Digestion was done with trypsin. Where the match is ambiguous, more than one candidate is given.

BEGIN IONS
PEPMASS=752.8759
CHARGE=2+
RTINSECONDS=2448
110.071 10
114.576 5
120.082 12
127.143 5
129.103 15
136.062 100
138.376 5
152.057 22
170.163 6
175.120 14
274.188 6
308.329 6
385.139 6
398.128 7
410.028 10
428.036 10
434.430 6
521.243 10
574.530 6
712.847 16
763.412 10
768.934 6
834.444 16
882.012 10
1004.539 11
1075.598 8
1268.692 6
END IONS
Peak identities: {"834.444": "y7", "175.120": "y1", "1004.539": "y9", "763.412": "y6", "1075.598": "y10"}
Top candidate: AGDDAAGLAISEKMR - 90%
PTMs: none; Chemical formula: C61H105N19O23S; Precursor error: +1.4 ppm; Intensity explained: 17%; Measured neutral mass: 1503.737 Da